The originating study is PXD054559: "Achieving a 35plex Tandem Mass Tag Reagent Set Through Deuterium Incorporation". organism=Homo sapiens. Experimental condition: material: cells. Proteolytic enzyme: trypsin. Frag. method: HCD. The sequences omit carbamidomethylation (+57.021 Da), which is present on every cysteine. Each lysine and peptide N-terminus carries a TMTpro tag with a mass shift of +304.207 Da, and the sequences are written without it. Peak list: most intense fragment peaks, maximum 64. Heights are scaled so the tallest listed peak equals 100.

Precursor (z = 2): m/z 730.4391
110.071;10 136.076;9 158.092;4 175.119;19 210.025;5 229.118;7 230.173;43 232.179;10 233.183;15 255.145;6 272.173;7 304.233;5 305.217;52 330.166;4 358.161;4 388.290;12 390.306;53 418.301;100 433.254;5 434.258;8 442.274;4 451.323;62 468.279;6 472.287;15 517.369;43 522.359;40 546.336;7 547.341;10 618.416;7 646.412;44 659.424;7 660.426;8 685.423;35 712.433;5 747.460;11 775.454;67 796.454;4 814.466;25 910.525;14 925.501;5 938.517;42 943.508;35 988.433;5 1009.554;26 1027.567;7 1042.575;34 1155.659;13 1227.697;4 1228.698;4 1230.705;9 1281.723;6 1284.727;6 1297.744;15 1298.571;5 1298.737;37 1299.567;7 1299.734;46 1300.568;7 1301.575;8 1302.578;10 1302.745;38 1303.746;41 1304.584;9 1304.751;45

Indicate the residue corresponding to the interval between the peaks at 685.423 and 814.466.
Difference 129.043, in line with glutamate (E) (residue mass 129.043).

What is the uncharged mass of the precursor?
Result 1458.864 Da; calc: (m/z − 1.00728) × 2.

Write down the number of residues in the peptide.
7 residues in total.

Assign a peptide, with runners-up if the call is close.
IVEEYAK (0.99)

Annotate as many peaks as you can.
451.323 = y1, 522.359 = y2, 685.423 = y3, 814.466 = y4, 943.508 = y5, 1042.575 = y6, 418.301 = b1, 517.369 = b2, 646.412 = b3, 775.454 = b4, 938.517 = b5, 1009.554 = b6, 796.454 = y4-18, 925.501 = y5-18, 390.306 = a1, 618.416 = a3, 747.460 = a4, 910.525 = a5, 229.118 = internal-VE, 358.161 = internal-VEE, 136.076 = immonium Y, 305.217 = tag ion

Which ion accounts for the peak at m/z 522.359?
That peak, m/z 522.359, is y2: the last 2 residues (AK), charge 1+.

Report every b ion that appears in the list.
b1, b2, b3, b4, b5 and b6.

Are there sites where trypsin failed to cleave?
None.

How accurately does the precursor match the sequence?
Theoretical m/z = 730.4362, thus error = +3.9 ppm.